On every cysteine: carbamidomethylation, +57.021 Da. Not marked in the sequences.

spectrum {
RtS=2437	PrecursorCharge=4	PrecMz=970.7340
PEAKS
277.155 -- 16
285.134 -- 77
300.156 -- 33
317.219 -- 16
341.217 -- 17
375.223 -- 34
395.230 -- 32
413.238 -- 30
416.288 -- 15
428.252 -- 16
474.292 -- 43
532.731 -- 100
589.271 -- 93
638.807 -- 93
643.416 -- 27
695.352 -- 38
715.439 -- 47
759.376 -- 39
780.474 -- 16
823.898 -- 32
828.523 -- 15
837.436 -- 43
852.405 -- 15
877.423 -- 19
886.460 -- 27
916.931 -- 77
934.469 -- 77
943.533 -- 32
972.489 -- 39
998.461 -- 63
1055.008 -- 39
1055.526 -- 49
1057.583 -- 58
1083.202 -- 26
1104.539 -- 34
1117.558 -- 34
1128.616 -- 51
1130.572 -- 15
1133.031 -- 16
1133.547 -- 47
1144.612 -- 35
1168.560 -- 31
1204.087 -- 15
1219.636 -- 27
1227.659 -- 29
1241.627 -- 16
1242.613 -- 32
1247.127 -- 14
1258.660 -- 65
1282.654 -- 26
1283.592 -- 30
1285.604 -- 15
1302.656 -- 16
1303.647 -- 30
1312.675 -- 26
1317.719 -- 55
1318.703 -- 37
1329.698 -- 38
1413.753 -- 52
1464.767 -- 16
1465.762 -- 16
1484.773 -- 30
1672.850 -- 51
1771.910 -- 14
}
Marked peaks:
317.22 y3
416.29 y4
643.42 y7
780.47 y8
943.53 y9
1057.58 y10
1128.62 y11
1413.75 y14
1484.77 y15
1672.85 y17
1771.91 y18
886.46 y18^2+
1117.56 y22^2+
1302.66 y25^2+
285.13 b2
532.73 b11^2+
589.27 b12^2+
638.81 b13^2+
695.35 b14^2+
759.38 b15^2+
823.90 b16^2+
852.41 b17^2+
916.93 b18^2+
998.46 b19^2+
1055.01 b20^2+
1104.54 b21^2+
277.16 int YL
300.16 int EVA
341.22 int VLQ
Best match: HFGGSGGTPHEIVLQEGEYLVGMAGEVANYHGAVVLGK
Match confidence: confident
Modified residues: none | Molecular formula: C173H263N47O53S | Error: +0.5 ppm | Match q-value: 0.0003 | Precursor neutral mass: 3878.907 Da

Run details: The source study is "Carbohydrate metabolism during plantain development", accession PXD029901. The material is from Musa AAB Group. Lyophilized fruit pulp; phenol extraction with ammonium acetate precipitation; 20 µg protein trypsin digested, C18 spin column cleanup; Ultimate 3000 UPLC with Q Exactive Orbitrap; label-free quantification in Progenesis with Mascot search. Proteins were subjected to digestion with trypsin. Mass spectrometer: Q Exactive.